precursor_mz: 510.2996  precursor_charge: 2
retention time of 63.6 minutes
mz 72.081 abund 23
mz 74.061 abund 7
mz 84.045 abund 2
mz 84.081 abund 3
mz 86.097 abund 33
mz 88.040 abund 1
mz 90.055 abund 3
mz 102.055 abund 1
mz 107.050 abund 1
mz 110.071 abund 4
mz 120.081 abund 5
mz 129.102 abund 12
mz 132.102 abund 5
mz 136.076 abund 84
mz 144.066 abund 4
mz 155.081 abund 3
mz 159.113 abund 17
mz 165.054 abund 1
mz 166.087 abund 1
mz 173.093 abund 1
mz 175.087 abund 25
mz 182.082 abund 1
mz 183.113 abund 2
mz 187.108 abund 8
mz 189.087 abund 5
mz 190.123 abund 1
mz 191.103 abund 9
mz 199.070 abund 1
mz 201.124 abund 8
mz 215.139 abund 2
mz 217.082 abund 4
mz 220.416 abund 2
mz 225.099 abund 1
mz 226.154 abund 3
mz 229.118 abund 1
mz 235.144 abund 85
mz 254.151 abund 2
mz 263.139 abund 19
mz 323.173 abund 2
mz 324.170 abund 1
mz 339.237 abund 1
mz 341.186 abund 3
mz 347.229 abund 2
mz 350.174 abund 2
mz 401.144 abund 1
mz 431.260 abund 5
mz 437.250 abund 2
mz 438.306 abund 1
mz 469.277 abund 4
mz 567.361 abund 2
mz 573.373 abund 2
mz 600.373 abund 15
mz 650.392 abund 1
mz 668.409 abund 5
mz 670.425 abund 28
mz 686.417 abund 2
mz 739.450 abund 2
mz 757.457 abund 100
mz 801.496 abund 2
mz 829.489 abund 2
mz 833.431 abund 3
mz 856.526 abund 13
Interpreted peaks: 72.08: imm. V, 74.06: imm. T, 86.10: imm. L/I, 90.06: y1, 136.08: imm. Y, 159.11: int VS-CO, 173.09: y2-H2O, 187.11: int VS, 191.10: y2, 215.14: int LT, 235.14: a2, 263.14: b2, 350.17: b3, 573.37: y5, 670.43: y6, 739.45: y7-H2O, 757.46: y7, 801.50: a7, 829.49: b7, 856.53: y8
Proposed sequence: YVSPRILTA (confident)
PTMs: none; Bonds covered: 6 of 8; Protein match: E3 ubiquitin-protein ligase MARCHF7 (MARCHF7, Q9H992); Position in protein: 315-323; Species: Homo sapiens; Order not shown by the fragments: R5-L7

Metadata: Origin (species): Homo sapiens. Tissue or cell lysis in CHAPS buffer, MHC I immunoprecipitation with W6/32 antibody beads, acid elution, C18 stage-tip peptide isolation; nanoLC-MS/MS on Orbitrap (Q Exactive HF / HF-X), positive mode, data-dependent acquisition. Experimental condition: extract: MHC class I immunoprecipitated peptides. No protease step here; the peptides were measured undigested.